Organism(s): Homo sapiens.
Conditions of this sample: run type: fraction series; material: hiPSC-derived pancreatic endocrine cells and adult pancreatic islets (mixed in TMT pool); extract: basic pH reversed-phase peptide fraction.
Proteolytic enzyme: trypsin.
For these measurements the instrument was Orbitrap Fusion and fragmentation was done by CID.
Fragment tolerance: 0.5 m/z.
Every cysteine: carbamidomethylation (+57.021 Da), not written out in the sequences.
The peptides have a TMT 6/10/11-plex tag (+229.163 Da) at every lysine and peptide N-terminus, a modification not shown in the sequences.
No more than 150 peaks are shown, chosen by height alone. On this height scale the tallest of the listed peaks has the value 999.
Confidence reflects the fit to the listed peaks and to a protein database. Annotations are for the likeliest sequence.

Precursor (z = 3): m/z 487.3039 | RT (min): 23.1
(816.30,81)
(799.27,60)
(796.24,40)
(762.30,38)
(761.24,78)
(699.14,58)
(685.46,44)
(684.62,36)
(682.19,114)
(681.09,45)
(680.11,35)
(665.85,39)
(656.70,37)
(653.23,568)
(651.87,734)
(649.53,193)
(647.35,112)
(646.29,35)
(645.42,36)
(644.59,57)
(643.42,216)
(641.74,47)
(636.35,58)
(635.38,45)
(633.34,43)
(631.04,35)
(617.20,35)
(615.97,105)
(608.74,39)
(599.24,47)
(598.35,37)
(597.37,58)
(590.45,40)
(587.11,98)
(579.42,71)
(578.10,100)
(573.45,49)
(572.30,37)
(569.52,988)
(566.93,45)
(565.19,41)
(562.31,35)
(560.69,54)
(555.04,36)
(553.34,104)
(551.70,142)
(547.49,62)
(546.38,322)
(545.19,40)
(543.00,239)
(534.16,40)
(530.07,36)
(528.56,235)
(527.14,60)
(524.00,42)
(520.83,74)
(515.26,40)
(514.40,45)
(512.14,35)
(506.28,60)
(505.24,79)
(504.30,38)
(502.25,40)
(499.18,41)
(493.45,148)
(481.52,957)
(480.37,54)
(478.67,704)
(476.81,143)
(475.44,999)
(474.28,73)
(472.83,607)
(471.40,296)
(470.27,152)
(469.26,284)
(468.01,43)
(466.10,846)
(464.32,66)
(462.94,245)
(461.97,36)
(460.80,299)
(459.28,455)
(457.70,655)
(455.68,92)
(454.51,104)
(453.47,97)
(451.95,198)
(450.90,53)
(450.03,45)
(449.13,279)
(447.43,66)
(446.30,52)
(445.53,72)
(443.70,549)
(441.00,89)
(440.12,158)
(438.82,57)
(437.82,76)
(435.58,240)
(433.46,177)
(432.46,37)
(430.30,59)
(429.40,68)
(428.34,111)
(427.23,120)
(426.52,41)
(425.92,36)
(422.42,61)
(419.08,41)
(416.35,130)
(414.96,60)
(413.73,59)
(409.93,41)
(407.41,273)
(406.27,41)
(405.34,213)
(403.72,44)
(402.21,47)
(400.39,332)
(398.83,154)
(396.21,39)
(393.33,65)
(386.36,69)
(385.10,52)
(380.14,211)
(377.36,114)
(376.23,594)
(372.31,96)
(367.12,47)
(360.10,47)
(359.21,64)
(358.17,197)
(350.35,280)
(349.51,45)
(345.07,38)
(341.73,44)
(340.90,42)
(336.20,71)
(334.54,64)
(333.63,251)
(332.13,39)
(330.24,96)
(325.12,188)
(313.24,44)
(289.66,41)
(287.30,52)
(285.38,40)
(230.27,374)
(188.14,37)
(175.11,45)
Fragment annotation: b4 2+ at 350.35, y1 at 376.23, y1 M+1 at 377.36, b1 at 386.36, b5 2+ at 407.41, b6 2+ at 457.70, y2 at 475.44, precursor-H2O 3+ at 481.52, b7 2+ or y7-H2O 2+ at 493.45, b8 2+ at 543.00, y3 at 546.38, y3 M+1 at 547.49, y4 at 647.35
Best hit: RALENTAVK 99%
Molecular formula: C58[13C]8H116N16[15N]2O18
Calculated mass: 1458.8924 Da
Mass error: -1.7 ppm
Cleavages seen: 6 of 8
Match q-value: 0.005
Stretches of unproven order: A2-E4